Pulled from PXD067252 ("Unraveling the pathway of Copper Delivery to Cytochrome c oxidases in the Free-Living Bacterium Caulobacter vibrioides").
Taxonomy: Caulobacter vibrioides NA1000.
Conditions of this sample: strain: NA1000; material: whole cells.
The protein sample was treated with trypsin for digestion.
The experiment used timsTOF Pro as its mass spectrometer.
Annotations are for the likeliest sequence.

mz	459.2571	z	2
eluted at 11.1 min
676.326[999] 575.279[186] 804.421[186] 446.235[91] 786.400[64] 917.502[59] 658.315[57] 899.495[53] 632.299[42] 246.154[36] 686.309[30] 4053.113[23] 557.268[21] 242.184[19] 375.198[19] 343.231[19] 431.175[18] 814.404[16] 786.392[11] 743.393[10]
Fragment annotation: 242.184 b2, 246.154 y2, 343.231 b3, 375.198 y3, 431.175 internal-TEAE, 446.235 y4, 557.268 y5-H2O, 575.279 y5, 658.315 y6-H2O, 676.326 y6, 743.393 b7, 786.400 y7-H2O, 804.421 y7, 917.502 p
Proposed sequence: LKTEAEAR
How sure: 0.99
Modified residues: none
Error: +2.0 ppm
Explained intensity: 91%
Bond coverage: 7 of 7
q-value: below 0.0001